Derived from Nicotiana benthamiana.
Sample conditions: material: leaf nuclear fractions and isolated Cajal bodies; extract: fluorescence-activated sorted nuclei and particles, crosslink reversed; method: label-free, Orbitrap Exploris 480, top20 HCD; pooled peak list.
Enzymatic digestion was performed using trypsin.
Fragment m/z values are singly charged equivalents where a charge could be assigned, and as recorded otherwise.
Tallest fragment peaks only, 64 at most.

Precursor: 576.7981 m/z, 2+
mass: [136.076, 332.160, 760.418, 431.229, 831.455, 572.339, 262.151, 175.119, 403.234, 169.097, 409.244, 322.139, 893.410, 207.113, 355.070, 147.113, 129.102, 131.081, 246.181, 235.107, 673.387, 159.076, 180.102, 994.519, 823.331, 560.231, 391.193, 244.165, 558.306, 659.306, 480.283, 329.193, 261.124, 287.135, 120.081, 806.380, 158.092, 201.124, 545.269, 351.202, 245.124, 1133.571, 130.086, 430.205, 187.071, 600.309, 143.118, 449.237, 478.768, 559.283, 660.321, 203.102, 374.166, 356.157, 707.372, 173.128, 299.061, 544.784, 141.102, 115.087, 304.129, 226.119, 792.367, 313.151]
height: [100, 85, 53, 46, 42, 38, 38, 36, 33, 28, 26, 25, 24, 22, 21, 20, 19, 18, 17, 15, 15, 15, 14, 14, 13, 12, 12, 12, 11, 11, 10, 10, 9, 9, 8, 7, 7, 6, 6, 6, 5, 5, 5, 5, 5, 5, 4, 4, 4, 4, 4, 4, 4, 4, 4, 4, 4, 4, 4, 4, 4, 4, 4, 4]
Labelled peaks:
| m/z | ion |
|---|---|
| 147.113 | y1 |
| 572.339 | y5 |
| 673.387 | y6 |
| 760.418 | y7 |
| 831.455 | y8 |
| 994.519 | y9 |
| 159.076 | b2 |
| 322.139 | b3 |
| 129.102 | y1-H2O |
| 130.086 | y1-NH3 |
| 304.129 | b3-H2O |
| 131.081 | a2 |
| 313.151 | int PTN |
| 136.076 | Y immonium |
Interpretation: SAYASTPTNLK
Confidence in the match: confident
Elemental formula: C50H81N13O18
Calculated monoisotopic mass: 1151.5823 Da
Matched intensity: 37%
Backbone bonds with an ion: 6 of 10
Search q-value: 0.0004
Measured neutral mass: 1151.582 Da